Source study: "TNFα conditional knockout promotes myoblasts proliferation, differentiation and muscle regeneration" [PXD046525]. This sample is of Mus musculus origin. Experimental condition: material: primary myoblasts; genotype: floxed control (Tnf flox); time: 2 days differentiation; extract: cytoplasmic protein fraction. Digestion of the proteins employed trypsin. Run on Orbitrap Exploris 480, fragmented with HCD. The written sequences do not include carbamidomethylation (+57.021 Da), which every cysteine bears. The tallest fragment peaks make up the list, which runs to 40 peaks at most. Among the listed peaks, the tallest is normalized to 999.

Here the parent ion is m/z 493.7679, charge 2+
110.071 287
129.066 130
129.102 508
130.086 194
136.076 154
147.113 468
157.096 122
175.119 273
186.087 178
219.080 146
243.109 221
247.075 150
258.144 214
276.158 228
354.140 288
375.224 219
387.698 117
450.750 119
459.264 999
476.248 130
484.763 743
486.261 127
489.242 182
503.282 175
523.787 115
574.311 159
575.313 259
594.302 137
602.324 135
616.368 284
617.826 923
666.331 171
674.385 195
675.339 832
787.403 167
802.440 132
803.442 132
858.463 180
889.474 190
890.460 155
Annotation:
147.11 → y1 +K
276.16 → y2 +E
375.22 → y3 +V
503.28 → y4 +Q
616.37 → y5 +L
858.46 → y8 +GGQ
186.09 → b2 +QG
243.11 → b3 +G
129.10 → y1-H2O
130.09 → y1-NH3
258.14 → y2-H2O
486.26 → y4-NH3
354.14 → b4-NH3
594.30 → b6-H2O
484.76 → prec-H2O 2+
Peptide call: QGGQLQVEK
Chance of being right: 99%
Mods: none
Chemical formula: C41H71N13O15
Error: +2.0 ppm
Matched intensity: 40%
Bonds covered: 8 of 8
Protein match: FYVE and coiled-coil domain-containing protein 1 (Fyco1, Q8VDC1)
Position in protein: 270-278
Precursor neutral mass: 985.521 Da